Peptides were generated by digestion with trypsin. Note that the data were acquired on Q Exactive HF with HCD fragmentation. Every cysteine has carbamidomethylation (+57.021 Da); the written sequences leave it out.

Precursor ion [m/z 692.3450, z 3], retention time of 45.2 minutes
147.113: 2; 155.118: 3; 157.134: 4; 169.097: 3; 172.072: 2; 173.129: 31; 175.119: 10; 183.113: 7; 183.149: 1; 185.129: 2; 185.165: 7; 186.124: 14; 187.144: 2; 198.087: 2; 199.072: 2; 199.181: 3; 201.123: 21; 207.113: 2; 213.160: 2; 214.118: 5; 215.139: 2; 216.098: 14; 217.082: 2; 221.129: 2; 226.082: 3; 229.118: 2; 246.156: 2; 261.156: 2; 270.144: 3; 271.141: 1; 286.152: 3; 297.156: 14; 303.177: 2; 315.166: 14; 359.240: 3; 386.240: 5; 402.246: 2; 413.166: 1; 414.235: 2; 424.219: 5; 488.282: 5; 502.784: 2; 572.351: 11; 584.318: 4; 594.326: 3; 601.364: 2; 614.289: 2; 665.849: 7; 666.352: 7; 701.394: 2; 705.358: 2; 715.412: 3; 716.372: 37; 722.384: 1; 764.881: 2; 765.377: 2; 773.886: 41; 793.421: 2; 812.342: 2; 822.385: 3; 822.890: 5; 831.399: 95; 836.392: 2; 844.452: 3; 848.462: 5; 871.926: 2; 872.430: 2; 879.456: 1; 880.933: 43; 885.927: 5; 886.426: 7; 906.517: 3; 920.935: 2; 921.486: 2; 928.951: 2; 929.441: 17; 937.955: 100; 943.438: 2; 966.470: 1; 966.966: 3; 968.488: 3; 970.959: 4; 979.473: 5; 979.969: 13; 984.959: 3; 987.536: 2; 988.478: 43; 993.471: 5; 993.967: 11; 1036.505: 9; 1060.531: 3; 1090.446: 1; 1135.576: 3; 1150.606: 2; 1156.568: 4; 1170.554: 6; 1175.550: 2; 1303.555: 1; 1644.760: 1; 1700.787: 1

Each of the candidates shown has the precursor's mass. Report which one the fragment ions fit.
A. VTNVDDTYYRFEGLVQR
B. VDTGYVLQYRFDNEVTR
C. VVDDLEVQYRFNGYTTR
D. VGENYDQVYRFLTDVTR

A. The b and y ions that match come to 19 for A, 4 for B, 2 for C and 3 for D.

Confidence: 0.99
Fragment matches: a(2) 173.129, y(1) 175.119, b(2)-H2O 183.113, int. LV-CO 185.165, int. NV-CO 186.124, int. TN-H2O 198.087, int. DT-H2O 199.072, b(2) 201.123, int. LV 213.160, int. NV 214.118, int. TN 216.098, int. DT 217.082, y(2)-NH3 286.152, b(3)-H2O 297.156, y(2) 303.177, b(3) 315.166, a(4) 386.240, y(3) 402.246, b(4) 414.235, y(8)++ 502.784, y(5) 572.351, y(9)++ 584.318, b(10)++ 614.289, y(10)++ 665.849, y(10)++ M+1 666.352, y(6) 701.394, y(11)++ 716.372, y(12)-H2O++ 764.881, y(12)-NH3++ 765.377, y(12)++ 773.886, y(13)-NH3++ 822.890, y(13)++ 831.399, y(7) 848.462, y(14)-H2O++ 871.926, y(14)-H2O++ M+1 872.430, y(14)++ 880.933, y(15)-H2O++ 928.951, y(15)-NH3++ 929.441, y(15)++ 937.955, y(16)-H2O++ 979.473, y(16)-NH3++ 979.969, y(8)-NH3 987.536, y(16)++ 988.478, y(9)-NH3 1150.606, y(13)-NH3 1644.760